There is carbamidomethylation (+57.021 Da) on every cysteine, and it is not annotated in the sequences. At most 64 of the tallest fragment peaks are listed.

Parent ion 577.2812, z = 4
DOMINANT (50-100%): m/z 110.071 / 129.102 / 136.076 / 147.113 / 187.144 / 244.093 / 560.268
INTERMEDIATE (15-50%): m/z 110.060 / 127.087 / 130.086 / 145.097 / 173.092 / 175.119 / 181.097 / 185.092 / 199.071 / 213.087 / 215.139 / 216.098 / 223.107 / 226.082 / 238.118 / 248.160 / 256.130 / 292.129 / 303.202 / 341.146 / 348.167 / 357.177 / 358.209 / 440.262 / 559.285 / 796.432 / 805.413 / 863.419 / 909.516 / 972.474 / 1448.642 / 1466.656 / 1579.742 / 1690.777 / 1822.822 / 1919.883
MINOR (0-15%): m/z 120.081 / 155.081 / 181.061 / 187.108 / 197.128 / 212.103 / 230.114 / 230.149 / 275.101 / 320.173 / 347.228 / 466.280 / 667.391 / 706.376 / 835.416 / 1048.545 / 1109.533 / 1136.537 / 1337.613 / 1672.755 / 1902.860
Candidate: ATTLPDQLENNHHESNGTVTK
Confidence: secure, 99%
Chemical formula: C95H152N30O37; Bonds covered: 13 of 20; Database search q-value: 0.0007
Assignments: imm. H at 110.07, y1-H2O at 129.10, y1-NH3 at 130.09, a2 at 145.10, y1 at 147.11, b2-H2O at 155.08, b2 at 173.09, y2-H2O at 230.15, y2 at 248.16, b3-H2O at 256.13, internal PDQ at 341.15, y3 at 347.23, internal DQL at 357.18, y7 at 706.38, y8 at 835.42, y9 at 972.47, y10 at 1109.53, y12 at 1337.61, y13-H2O at 1448.64, y13 at 1466.66, y14 at 1579.74, y15-NH3 at 1690.78, y16 at 1822.82, y17-NH3 at 1902.86, y17 at 1919.88

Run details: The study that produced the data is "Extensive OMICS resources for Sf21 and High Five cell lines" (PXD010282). The study's record names Spodoptera frugiperda and Trichoplusia ni. Proteolytic enzyme: trypsin. The software merged each recognised isotope cluster into one peak at charge 1.